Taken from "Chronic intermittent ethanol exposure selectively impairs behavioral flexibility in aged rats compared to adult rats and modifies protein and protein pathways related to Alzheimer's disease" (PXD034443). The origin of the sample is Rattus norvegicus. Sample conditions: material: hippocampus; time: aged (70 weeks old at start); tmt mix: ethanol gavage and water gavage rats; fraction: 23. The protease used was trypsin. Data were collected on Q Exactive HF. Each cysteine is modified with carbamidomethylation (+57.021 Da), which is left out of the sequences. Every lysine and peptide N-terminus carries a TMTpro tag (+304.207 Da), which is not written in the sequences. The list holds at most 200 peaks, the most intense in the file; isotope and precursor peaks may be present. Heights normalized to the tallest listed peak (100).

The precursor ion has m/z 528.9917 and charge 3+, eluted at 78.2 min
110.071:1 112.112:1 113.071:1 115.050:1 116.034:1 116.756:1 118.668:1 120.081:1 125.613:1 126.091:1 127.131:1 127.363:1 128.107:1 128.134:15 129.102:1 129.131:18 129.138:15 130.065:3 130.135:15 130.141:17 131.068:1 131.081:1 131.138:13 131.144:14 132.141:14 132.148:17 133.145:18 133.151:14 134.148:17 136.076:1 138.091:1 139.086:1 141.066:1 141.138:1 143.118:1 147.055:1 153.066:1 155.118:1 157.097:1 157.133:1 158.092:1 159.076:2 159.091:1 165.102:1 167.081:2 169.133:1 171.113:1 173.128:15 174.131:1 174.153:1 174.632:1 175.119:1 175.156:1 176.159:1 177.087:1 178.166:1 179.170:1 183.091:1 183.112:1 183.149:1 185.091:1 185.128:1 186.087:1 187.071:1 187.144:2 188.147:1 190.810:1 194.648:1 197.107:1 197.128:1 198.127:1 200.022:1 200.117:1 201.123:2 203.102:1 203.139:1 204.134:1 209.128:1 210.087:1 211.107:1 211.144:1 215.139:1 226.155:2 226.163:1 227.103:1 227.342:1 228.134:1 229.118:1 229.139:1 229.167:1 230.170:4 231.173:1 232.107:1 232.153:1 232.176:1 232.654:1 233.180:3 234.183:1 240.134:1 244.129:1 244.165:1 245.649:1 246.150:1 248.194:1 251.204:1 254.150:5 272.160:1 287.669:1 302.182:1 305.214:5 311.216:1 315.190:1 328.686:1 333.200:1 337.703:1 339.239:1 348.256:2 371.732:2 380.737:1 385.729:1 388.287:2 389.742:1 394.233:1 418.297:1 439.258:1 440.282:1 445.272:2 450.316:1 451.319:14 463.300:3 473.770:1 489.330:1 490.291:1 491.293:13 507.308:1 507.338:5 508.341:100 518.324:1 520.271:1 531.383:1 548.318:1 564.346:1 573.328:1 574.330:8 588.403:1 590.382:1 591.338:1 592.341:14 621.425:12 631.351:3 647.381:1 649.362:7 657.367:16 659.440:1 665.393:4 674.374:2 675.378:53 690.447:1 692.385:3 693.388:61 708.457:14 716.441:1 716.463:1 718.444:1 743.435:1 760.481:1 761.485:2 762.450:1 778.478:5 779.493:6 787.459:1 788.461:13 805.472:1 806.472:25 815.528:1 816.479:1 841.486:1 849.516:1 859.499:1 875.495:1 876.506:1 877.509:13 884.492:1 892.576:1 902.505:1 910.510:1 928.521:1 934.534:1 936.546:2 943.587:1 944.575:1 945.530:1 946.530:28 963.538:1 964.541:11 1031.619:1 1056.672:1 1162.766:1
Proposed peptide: WTTLASIGK (confidence 99%)
Mods: only the fixed ones
Share of listed intensity explained: 85%
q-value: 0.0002
Observed mass: 1583.953 Da
Ions assigned: reporter (127.131); reporter (128.134); reporter (129.131); reporter (129.138); reporter (130.135); reporter (130.141); int(AS-28) (131.081); reporter (131.138); reporter (131.144); reporter (132.141); reporter (132.148); reporter (133.145); reporter (133.151); reporter (134.148); int(AS-18) (141.066); int(IG-28) (143.118); int(LA-28) (157.133); int(AS) (159.076); imm W (159.091); int(IG) (171.113); int(SI-28) (173.128); int(SI-28) isotope (174.131); int(SI-18) (183.112); int(TT-18) (185.091); int(LA) (185.128); int(TL-28) (187.144); int(TL-28) isotope (188.147); int(TL-18) (197.128); int(SI) (201.123); int(TT) (203.102); int(TL) (215.139); y(1)^2+ (226.163); int(LAS-18) (254.150); int(LAS) (272.160); cleaved tag (305.214); y(3)^2+ (311.216); y(1) (451.319); a(1) (463.300); b(1) (491.293); y(2) (508.341); a(2) (564.346); b(2)-18 (574.330); b(2) (592.341); y(3) (621.425); a(3) (665.393); b(3)-18 (675.378); y(4)-18 (690.447); b(3) (693.388); y(4) (708.457); y(5)-18 (761.485); a(4) (778.478); y(5) (779.493); b(4)-18 (788.461); b(4) (806.472); a(5) (849.516); b(5)-18 (859.499); b(5) (877.509); y(6) (892.576); a(6) (936.546); b(6)-18 (946.530); b(6) (964.541)